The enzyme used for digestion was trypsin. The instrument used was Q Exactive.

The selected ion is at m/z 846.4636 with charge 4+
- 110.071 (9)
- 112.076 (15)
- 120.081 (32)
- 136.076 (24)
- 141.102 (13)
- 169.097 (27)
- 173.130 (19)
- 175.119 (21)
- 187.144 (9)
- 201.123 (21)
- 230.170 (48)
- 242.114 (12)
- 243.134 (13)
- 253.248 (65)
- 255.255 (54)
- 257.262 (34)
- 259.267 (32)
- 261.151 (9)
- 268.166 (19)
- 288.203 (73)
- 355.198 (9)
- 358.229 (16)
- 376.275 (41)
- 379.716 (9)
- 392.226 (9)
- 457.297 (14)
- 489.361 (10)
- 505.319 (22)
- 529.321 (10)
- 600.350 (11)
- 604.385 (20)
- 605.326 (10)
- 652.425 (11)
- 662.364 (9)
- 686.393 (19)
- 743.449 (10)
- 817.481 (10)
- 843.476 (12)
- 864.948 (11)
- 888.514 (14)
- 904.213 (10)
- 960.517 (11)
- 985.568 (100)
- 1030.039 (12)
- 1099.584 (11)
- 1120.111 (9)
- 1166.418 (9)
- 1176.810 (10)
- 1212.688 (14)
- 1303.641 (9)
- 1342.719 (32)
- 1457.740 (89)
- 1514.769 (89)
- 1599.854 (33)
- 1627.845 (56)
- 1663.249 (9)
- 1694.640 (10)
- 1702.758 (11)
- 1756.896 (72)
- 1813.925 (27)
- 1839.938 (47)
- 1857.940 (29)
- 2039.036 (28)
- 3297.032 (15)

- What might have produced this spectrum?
  [TMT6plex]-QVATVDREVDDGIETISLNLPAVITTDLR
Match probability: 99%

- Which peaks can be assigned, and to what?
  175.119 → y1
288.203 → y2
605.326 → y5
817.481 → y7
888.514 → y8
985.568 → y9
1212.688 → y11
358.229 → b1
457.297 → b2
843.476 → b6
1342.719 → b10
1457.740 → b11
1514.769 → b12
1627.845 → b13
1756.896 → b14
1857.940 → b15
1839.938 → b15-H2O
1599.854 → a13
141.102 → internal-PA-CO
169.097 → internal-PA
173.130 → internal-TV-CO
201.123 → internal-TV
243.134 → internal-IE
268.166 → internal-PAV
230.170 → tag ion